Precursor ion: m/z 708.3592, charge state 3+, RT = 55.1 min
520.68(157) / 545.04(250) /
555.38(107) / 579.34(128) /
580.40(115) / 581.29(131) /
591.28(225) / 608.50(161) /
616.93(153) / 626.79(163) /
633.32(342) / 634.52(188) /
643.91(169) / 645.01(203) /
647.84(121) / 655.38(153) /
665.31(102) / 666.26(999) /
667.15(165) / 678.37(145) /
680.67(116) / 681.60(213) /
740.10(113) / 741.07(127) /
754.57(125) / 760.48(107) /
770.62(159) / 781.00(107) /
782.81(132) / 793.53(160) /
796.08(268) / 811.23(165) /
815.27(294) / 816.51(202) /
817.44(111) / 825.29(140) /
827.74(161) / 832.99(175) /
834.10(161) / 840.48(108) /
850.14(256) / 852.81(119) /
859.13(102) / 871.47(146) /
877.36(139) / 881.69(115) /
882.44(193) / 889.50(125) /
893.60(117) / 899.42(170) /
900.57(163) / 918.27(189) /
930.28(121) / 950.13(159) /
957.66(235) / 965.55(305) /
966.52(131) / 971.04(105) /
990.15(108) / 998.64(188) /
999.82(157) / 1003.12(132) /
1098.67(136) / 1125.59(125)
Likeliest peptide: [+27.9949]-VPEARPNSM[+15.9949]VVEHPEFLK
Reliability: medium
Alternatives: none close
Observed mass: 2122.056 Da
Peak annotations:
- 581.29: b5
- 633.32: y5
- 634.52: y5 isotope
- 666.26: y11^2+ or y17^3+
- 678.37: b6
- 850.14: y14^2+ or b15-H2O^2+
- 859.13: b15^2+
- 899.42: y7
- 950.13: y16^2+
- 998.64: y8 or y17^2+
- 1125.59: b10

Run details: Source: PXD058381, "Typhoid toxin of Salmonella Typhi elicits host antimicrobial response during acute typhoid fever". In terms of species, the sample is from Homo sapiens. Experimental condition: material: blood plasma, immunodepleted of 14 abundant proteins. Proteins were digested with trypsin. Run on LTQ Orbitrap Elite, fragmented with CID. Fragment tolerance: 0.5 m/z.